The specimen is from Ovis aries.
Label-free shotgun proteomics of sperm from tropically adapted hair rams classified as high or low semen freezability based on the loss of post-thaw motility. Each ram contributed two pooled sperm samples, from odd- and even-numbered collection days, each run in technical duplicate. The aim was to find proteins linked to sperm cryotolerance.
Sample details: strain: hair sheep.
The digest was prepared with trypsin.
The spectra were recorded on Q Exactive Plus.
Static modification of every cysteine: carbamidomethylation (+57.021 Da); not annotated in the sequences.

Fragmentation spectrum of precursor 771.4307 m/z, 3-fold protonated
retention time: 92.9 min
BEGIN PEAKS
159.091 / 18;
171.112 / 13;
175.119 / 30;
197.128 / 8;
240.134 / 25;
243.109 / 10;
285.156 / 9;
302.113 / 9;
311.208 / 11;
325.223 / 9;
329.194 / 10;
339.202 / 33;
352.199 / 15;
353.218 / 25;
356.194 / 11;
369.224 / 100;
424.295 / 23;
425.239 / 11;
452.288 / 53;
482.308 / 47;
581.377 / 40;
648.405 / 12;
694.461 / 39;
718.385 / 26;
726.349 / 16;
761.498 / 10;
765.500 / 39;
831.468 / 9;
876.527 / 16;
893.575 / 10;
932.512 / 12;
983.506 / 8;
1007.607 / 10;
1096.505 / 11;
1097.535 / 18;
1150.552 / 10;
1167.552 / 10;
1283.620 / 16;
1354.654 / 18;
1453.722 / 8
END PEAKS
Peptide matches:
- LPAAVPVLDWDQNQALVLPPR, confident
Formula: C107H170N28O29
Precursor error: +0.6 ppm
Matched intensity: 76%
Cleavages seen: 12 of 20
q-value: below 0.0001
Precursor neutral mass: 2311.270 Da
Residues whose order the peaks leave open: L1-A4, P6-V7, W10-Q12, N13-Q14
Labelled peaks: 159.091 immonium W | 171.112 int AV | 175.119 y1+ | 197.128 int VP | 240.134 int PAA | 243.109 int QN | 302.113 int DW | 325.223 a4+ | 339.202 int PAAV | 352.199 y3-NH3+ | 353.218 b4+ | 369.224 y3+ | 424.295 a5+ | 425.239 int PVLD | 452.288 b5+ | 482.308 y4+ | 581.377 y5+ | 648.405 b7+ | 694.461 y6+ | 726.349 int PVLDWD | 761.498 b8+ | 765.500 y7+ | 876.527 b9+ | 1007.607 y9+